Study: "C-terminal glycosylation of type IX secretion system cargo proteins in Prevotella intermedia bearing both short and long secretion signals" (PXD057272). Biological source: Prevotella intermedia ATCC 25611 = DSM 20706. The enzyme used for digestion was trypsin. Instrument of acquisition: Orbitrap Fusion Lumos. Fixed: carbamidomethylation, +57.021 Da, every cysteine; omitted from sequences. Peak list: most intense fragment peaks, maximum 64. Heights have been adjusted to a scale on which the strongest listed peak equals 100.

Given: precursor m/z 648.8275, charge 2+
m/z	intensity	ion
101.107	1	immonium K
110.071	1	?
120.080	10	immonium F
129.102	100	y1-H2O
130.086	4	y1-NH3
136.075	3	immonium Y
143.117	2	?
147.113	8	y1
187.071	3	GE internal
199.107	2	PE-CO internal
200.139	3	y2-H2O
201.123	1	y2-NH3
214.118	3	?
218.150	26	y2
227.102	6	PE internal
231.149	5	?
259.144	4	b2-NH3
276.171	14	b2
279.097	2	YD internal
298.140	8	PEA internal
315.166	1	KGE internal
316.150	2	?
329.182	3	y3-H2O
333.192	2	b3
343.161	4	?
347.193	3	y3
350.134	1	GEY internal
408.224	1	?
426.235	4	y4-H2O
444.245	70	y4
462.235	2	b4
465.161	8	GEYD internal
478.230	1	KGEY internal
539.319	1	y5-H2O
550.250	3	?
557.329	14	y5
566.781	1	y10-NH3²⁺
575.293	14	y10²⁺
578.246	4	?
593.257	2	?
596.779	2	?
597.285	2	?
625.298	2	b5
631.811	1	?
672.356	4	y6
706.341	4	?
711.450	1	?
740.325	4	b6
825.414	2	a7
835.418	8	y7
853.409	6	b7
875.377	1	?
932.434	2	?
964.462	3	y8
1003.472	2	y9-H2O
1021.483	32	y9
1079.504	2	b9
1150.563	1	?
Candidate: FKGEYDIPEAK
Reliability: near certain
Runners-up: nothing close
PTMs: none; Molecular formula: C60H89N13O19; Precursor error: +0.5 ppm; Share of listed intensity explained: 91%; Bond coverage: 10 of 10; Measured neutral mass: 1295.640 Da